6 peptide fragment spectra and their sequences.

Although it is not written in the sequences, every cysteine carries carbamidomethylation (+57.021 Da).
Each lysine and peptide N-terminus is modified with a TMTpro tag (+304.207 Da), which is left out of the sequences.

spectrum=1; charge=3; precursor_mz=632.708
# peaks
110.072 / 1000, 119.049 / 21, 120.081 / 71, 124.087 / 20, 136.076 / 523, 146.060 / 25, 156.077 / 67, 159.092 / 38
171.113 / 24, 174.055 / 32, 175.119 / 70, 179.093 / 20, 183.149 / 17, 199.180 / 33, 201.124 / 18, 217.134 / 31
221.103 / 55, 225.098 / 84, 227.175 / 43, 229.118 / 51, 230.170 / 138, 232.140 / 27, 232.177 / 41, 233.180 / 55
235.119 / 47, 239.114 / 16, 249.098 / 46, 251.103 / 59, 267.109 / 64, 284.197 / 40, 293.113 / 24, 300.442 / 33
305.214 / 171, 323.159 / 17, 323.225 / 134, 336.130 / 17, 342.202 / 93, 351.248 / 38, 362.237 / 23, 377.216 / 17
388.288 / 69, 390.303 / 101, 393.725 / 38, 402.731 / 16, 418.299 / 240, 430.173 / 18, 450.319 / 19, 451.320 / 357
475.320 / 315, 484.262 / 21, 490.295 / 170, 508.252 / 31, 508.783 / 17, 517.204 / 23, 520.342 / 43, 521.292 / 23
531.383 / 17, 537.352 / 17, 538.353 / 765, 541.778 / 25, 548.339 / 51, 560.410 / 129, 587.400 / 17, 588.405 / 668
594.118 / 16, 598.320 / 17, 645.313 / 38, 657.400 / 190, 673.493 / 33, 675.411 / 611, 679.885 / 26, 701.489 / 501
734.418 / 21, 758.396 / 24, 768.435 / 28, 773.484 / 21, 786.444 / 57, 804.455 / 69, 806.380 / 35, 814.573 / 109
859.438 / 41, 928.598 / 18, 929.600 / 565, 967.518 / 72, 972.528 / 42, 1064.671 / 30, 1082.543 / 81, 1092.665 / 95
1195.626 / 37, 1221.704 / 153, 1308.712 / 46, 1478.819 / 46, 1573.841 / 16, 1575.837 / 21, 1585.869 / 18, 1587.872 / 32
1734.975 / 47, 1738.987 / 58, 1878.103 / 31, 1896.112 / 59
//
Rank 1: IGILLDYEHSK, probability 99%
PTMs: only the fixed ones
Theoretical neutral mass: 1895.1013 Da
Peaks accounted for: imm(H) (110.072) | imm(Y) (136.076) | internal GI (171.113) | internal IL-CO (199.180) | internal LD-CO (201.124) | internal HS (225.098) | internal IL (227.175) | internal LD (229.118) | internal EH-CO (239.114) | internal EH-H2O (249.098) | internal EH (267.109) | internal GIL (284.197) | internal YE (293.113) | whole tag (305.214) | internal LLD (342.202) | a1 (390.303) | y4-H2O²⁺ (393.725) | y4²⁺ (402.731) | b1 (418.299) | internal YEH (430.173) | y1 (451.320) | b2 (475.320) | y5²⁺ (484.262) | internal YEHS (517.204) | y2-H2O (520.342) | y2 (538.353) | y6²⁺ (541.778) | a3 (560.410) | b3 (588.405) | y7²⁺ (598.320) | y3-H2O (657.400) | a4 (673.493) | y3 (675.411) | b9²⁺ (679.885) | b4 (701.489) | y4-H2O (786.444) | y4 (804.455) | b5 (814.573) | b6 (929.600) | y5 (967.518) | a7 (1064.671) | y6 (1082.543) | b7 (1092.665) | y7 (1195.626) | b8 (1221.704) | y8 (1308.712) | y10 (1478.819) | precursor (1896.112)

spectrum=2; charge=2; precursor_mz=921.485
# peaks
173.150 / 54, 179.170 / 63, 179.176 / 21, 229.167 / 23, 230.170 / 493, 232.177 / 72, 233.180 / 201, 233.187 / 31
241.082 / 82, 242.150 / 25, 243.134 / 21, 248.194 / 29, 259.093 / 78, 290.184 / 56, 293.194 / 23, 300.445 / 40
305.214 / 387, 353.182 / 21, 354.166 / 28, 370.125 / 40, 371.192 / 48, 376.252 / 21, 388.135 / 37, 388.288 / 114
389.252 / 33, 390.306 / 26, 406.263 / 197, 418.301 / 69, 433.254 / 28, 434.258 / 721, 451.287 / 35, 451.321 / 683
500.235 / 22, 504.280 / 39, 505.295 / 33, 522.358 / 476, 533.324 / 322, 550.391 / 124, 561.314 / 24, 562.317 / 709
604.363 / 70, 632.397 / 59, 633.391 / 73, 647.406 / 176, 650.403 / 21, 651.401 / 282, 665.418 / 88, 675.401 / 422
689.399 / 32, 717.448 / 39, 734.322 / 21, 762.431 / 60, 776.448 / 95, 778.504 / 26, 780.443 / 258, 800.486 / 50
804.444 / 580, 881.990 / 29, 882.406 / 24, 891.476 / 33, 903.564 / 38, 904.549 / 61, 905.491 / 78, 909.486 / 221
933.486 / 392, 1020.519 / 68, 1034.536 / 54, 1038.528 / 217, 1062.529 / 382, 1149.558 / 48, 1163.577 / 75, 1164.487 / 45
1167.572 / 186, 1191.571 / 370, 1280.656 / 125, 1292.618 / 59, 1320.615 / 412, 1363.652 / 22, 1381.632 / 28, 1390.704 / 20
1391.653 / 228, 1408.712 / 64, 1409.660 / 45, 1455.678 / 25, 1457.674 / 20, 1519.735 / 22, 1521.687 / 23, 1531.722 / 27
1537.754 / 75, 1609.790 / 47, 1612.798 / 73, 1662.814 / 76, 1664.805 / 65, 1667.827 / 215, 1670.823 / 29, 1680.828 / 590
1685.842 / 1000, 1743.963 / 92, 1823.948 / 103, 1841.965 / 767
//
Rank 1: EQLEEEEEAK, probability 99%
PTMs: only the fixed ones
Theoretical neutral mass: 1840.9551 Da
Peaks accounted for: internal EE-H2O (241.082) | internal QL (242.150) | internal LE (243.134) | internal EE (259.093) | whole tag (305.214) | internal QLE-H2O (353.182) | internal EEE-H2O (370.125) | internal QLE (371.192) | internal EEE (388.135) | a1 (406.263) | b1 (434.258) | y1 (451.321) | internal QLEE (500.235) | y2 (522.358) | b2 (562.317) | y3-H2O (633.391) | a3 (647.406) | y3 (651.401) | b3 (675.401) | y4-H2O (762.431) | a4 (776.448) | y4 (780.443) | b4 (804.444) | y5-H2O (891.476) | a5 (905.491) | y5 (909.486) | b5 (933.486) | y6-H2O (1020.519) | a6 (1034.536) | y6 (1038.528) | b6 (1062.529) | y7-H2O (1149.558) | a7 (1163.577) | y7 (1167.572) | b7 (1191.571) | y8 (1280.656) | a8 (1292.618) | b8 (1320.615) | a9 (1363.652) | y9-H2O (1390.704) | b9 (1391.653) | y9 (1408.712) | precursor (1841.965)

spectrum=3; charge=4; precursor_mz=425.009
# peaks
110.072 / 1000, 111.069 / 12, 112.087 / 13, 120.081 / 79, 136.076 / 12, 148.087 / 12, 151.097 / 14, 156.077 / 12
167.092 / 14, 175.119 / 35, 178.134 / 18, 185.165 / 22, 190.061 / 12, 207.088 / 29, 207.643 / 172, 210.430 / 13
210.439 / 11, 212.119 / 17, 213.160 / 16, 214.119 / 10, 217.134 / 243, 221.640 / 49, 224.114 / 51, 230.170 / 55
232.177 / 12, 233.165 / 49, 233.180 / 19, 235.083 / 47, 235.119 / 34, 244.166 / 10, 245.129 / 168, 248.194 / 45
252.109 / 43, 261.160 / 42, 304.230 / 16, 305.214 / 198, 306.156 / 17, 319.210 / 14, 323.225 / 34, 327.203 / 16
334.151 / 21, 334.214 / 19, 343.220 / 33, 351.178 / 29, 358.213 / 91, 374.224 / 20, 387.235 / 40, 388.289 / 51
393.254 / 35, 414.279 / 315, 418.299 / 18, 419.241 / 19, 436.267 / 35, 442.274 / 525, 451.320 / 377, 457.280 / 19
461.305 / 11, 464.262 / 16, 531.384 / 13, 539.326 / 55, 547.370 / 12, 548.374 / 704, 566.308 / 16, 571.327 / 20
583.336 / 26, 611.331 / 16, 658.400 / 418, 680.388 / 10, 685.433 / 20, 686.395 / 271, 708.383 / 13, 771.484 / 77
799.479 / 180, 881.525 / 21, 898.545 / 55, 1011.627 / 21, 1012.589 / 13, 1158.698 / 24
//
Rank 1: HPFIVNHPK, probability 99%
PTMs: only the fixed ones
Theoretical neutral mass: 1696.0070 Da
Peaks accounted for: imm(H) (110.072) | imm(F) (120.081) | internal IV-CO (185.165) | internal IV (213.160) | internal VN (214.119) | internal PF-CO (217.134) | b1²⁺ (221.640) | internal NH-CO (224.114) | internal HP (235.119) | internal PF (245.129) | internal NH (252.109) | b2-H2O²⁺ (261.160) | whole tag (305.214) | internal IVN (327.203) | y3²⁺ (343.220) | internal VNH (351.178) | internal PFI (358.213) | a1 (414.279) | b1 (442.274) | y1 (451.320) | internal PFIV (457.280) | internal IVNH (464.262) | b2 (539.326) | y2 (548.374) | internal PFIVN (571.327) | a3 (658.400) | y3 (685.433) | b3 (686.395) | internal PFIVNH (708.383) | a4 (771.484) | b4 (799.479) | y5-NH3 (881.525) | b5 (898.545) | y6 (1011.627) | b6 (1012.589) | y7 (1158.698)

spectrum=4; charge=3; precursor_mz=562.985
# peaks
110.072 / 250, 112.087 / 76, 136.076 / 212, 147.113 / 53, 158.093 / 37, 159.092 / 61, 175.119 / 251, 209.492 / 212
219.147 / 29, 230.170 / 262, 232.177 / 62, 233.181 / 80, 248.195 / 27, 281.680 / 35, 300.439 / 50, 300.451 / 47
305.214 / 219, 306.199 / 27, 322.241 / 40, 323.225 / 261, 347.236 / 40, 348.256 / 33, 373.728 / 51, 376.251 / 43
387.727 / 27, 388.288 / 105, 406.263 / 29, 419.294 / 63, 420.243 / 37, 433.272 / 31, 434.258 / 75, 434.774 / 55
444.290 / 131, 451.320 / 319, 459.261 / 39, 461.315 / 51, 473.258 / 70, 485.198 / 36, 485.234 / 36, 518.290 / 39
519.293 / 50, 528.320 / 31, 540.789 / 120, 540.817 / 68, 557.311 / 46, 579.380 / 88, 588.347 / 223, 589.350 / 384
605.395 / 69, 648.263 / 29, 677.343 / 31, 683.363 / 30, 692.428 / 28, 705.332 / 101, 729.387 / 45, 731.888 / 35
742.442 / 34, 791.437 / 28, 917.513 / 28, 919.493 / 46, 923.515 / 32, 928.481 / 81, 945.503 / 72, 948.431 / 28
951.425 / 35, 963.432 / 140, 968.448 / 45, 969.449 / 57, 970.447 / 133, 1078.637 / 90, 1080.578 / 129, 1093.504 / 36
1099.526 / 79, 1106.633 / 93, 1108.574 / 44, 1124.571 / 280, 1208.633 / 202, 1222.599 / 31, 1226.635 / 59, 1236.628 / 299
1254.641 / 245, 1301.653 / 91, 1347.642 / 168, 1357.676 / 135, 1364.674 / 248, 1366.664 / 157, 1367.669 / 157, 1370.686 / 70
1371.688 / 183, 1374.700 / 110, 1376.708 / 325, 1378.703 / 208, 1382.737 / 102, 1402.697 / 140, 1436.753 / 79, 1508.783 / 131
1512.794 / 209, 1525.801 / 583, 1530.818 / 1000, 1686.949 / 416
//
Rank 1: RPSEGNYQK, probability 90%
PTMs: only the fixed ones
Theoretical neutral mass: 1685.9346 Da
Peaks accounted for: imm(R-NH3) (112.087) | imm(Y) (136.076) | y2-NH3²⁺ (281.680) | whole tag (305.214) | b4²⁺ (387.727) | y1 (451.320) | b1 (461.315) | b6²⁺ (473.258) | precursor-NH3³⁺ (557.311) | y2 (579.380) | y3 (742.442) | a6 (917.513) | b6-NH3 (928.481) | b6 (945.503) | a7 (1080.578) | b7 (1108.574) | y8-H2O (1208.633) | y8 (1226.635) | b8 (1236.628) | precursor (1686.949)

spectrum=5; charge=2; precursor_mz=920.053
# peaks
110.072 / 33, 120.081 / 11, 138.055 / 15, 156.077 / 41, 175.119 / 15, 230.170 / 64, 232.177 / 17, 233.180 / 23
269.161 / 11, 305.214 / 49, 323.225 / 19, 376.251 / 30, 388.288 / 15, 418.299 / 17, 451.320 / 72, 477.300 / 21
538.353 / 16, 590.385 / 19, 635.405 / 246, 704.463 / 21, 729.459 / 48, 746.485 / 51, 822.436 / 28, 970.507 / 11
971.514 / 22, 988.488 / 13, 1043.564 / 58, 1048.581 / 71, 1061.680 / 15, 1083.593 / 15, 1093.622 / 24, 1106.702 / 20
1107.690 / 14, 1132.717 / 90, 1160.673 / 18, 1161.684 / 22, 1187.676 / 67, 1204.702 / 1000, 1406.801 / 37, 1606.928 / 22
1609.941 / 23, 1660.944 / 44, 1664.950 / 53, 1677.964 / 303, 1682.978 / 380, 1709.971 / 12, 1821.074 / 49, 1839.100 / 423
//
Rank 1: ATIRPVFDPSK, probability 99%
PTMs: only the fixed ones
Theoretical neutral mass: 1838.0911 Da
Peaks accounted for: imm(F) (120.081) | whole tag (305.214) | b1 (376.251) | y1 (451.320) | b2 (477.300) | y2 (538.353) | b3 (590.385) | y3 (635.405) | b4-NH3 (729.459) | b4 (746.485) | y7 (1093.622) | b8-NH3 (1187.676) | b8 (1204.702) | precursor (1839.100)

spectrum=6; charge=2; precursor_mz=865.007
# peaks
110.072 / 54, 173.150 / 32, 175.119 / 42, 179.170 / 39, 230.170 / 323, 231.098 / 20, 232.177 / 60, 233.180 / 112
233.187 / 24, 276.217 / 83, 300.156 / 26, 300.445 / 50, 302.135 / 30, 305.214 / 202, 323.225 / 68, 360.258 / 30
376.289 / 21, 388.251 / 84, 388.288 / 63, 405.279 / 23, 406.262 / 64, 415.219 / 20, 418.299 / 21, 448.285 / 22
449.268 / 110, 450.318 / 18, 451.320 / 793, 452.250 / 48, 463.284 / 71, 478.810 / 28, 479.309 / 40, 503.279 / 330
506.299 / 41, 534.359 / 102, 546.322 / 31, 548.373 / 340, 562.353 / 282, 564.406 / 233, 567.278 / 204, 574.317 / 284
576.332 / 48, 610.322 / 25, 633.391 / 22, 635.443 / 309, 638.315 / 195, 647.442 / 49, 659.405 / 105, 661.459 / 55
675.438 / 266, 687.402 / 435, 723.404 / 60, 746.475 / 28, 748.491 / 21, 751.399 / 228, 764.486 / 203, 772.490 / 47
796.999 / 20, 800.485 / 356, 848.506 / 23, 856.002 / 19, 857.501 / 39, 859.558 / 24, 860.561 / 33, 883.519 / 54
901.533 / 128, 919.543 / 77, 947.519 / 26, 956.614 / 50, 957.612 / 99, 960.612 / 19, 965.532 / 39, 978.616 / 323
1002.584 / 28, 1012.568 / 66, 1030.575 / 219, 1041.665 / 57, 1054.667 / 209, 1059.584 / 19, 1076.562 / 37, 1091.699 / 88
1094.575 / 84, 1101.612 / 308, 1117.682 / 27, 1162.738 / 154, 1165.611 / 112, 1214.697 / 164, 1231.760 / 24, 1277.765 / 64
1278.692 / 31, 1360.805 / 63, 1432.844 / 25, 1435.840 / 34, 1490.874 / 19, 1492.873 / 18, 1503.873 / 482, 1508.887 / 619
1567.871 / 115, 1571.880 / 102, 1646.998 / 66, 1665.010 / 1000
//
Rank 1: M(ox)DAILTEAIK, probability 99%
PTMs: oxidation on M1
Theoretical neutral mass: 1727.9989 Da
Peaks accounted for: internal DAI (300.156) | internal TEA (302.135) | whole tag (305.214) | internal LTEA (415.219) | y1 (451.320) | b1 (452.250) | b2-CH4SO (503.279) | y2 (564.406) | b2 (567.278) | b3-CH4SO (574.317) | a3 (610.322) | y3 (635.443) | b3 (638.315) | b4-CH4SO (687.402) | a4 (723.404) | y4-H2O (746.475) | b4 (751.399) | y4 (764.486) | b5-CH4SO (800.485) | y5-NH3 (848.506) | precursor-H2O²⁺ (856.002) | b6-CH4SO (901.533) | b6-H2O (947.519) | y6-H2O (960.612) | b6 (965.532) | y6 (978.616) | b7-CH4SO (1030.575) | b7-H2O (1076.562) | y7 (1091.699) | b7 (1094.575) | b8-CH4SO (1101.612) | y8 (1162.738) | b8 (1165.611) | b9-CH4SO (1214.697) | y9 (1277.765) | b9 (1278.692)

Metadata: The analysed material came from Homo sapiens. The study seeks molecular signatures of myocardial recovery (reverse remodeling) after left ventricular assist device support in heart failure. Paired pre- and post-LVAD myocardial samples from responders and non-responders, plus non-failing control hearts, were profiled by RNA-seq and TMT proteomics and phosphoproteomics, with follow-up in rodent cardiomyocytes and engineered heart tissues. The sample was digested using trypsin. Spectrometer: Q Exactive HF-X. Where isotope peaks gave a fragment's charge, it was converted to its singly charged m/z.